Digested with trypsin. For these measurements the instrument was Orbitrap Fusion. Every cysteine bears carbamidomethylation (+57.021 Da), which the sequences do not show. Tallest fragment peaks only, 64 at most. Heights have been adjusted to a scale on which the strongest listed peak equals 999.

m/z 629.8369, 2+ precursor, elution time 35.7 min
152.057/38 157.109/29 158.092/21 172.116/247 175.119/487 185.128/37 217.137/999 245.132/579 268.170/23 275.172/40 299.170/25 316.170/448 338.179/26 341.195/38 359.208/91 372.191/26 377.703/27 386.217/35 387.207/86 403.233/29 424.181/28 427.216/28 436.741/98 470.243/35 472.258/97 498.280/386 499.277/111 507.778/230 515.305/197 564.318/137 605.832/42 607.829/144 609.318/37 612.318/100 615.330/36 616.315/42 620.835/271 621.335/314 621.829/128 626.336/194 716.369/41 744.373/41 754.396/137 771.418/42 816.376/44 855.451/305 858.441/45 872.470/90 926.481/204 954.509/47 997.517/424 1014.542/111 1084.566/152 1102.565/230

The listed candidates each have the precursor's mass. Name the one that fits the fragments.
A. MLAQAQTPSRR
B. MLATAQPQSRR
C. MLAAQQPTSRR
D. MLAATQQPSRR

The answer is D, MLAATQQPSRR. Matching b and y ions: 10 for A, 11 for B, 11 for C and 16 for D.

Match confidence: near certain, 99%
What each peak is: y1 175.119; y4 515.305; y6 771.418; y6(2+) 386.217; y7 872.470; y7(2+) 436.741; y8(2+) 472.258; y9 1014.542; y9(2+) 507.778; y10(2+) 564.318; b2 245.132; b3 316.170; b4 387.207; b6 616.315; b7 744.373; b10 1084.566; y1-H2O 157.109; y1-NH3 158.092; y4-NH3 498.280; y5-NH3 626.336; y6-NH3 754.396; y6-NH3(2+) 377.703; y7-NH3 855.451; y8-NH3 926.481; y9-NH3 997.517; b5-H2O 470.243; a2 217.137; prec-H2O(2+) 620.835; prec-NH3(2+) 621.335; int(LA) 185.128; int(PSR) 341.195; int(AATQ) 372.191